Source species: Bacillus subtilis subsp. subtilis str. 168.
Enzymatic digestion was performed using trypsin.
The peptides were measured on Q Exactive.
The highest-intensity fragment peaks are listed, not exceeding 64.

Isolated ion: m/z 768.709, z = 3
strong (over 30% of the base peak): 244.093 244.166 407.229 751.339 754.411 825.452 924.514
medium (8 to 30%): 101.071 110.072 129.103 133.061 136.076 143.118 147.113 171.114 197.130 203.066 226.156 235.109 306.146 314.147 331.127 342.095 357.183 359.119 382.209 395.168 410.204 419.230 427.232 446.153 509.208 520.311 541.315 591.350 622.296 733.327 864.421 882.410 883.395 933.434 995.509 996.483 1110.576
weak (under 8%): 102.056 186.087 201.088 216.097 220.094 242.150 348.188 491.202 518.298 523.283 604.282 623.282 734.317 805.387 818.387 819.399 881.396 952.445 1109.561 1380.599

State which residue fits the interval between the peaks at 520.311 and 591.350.
With a residue mass of 71.037, alanine (A) matches the gap of 71.039.

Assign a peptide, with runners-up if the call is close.
EQHNLEISDQDAVAYALYPK [0.99]

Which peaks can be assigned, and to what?
101.07 Imm-Q
102.06 a1
110.07 Imm-H
129.10 y1-H2O
136.08 Imm-Y
143.12 internal AV-CO
147.11 y1
171.11 internal AV
203.07 internal SD
216.10 internal DQ-CO
226.16 y2-H2O
235.11 internal AY
242.15 internal AVA
244.09 internal DQ
244.17 y2
306.15 internal AYA
331.13 internal SDQ
359.12 internal DQD
395.17 b3
407.23 y3
419.23 internal AYAL
446.15 internal SDQD
491.20 b4-H2O
509.21 b4
520.31 y4
591.35 y5
604.28 b5-H2O
622.30 b5
733.33 b6-H2O
734.32 b6-NH3
751.34 b6
754.41 y6
825.45 y7
864.42 b7
924.51 y8
933.43 b8-H2O
1110.58 y10
1380.60 b12

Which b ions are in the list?
b3, b4, b5, b6, b7 and b12.

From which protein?
Pyruvate carboxylase (pyc, Q9KWU4), residues 964 to 983.

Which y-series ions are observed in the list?
y1, y2, y3, y4, y5, y6, y7, y8 and y10.

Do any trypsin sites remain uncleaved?
None.